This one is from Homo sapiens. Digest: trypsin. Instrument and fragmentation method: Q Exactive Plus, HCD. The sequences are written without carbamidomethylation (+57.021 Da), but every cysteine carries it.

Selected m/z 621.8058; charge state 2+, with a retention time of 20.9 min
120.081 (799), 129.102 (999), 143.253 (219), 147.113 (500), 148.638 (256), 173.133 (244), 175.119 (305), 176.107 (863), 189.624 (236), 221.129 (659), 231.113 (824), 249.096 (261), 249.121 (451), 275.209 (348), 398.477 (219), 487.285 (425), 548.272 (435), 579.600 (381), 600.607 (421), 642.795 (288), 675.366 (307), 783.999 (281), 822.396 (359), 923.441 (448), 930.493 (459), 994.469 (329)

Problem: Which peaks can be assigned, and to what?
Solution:
147.11: y1
275.21: y2
487.29: y4
675.37: y6
822.40: y7
923.44: y8
994.47: y9
548.27: y10++
249.12: b2
129.10: y1-H2O
231.11: b2-H2O
221.13: a2
120.08: imm. F

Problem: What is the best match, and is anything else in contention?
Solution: FTATM[+15.9949]STPDKK
Match confidence: 99%

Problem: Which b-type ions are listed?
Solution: b2.

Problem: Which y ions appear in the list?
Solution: y1, y2, y4, y6, y7, y8, y9 and y10.

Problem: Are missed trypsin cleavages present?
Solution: No cut occurred after K10, so the count is 1.